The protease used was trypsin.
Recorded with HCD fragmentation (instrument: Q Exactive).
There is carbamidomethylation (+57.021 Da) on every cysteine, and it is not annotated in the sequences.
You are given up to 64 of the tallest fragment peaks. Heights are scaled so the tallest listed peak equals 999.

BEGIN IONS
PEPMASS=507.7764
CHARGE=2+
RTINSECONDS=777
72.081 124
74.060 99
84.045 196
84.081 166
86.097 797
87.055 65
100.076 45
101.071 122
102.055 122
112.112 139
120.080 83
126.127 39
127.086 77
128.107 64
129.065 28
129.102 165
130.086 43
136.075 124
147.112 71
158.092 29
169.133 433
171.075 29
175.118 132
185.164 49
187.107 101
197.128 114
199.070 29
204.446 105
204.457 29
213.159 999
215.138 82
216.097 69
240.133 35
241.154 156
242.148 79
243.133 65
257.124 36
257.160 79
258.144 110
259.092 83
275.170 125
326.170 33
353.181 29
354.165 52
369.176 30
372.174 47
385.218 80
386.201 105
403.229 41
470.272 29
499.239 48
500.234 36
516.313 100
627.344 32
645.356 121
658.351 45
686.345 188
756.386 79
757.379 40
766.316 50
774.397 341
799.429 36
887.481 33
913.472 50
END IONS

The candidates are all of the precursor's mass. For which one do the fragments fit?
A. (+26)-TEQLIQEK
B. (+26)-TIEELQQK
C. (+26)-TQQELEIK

Candidate B.

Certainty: 85%
Ion assignments:
* 74.060 = T immonium
* 84.045 = E-H2O immonium
* 84.081 = K-NH3 immonium
* 86.097 = L/I immonium
* 100.076 = a1+
* 101.071 = Q immonium
* 102.055 = E immonium
* 129.102 = y1-H2O+
* 130.086 = y1-NH3+
* 147.112 = y1+
* 213.159 = a2+
* 215.138 = internal IE-CO
* 241.154 = b2+
* 242.148 = internal LQ
* 243.133 = internal IE
* 257.124 = internal QQ
* 257.160 = y2-H2O+
* 258.144 = y2-NH3+
* 259.092 = internal EE
* 275.170 = y2+
* 354.165 = internal IEE-H2O
* 372.174 = internal IEE
* 385.218 = y3-H2O+
* 386.201 = y3-NH3+
* 403.229 = y3+
* 499.239 = b4+
* 500.234 = internal EELQ
* 516.313 = y4+
* 627.344 = y5-H2O+
* 645.356 = y5+
* 756.386 = y6-H2O+
* 774.397 = y6+
* 887.481 = y7+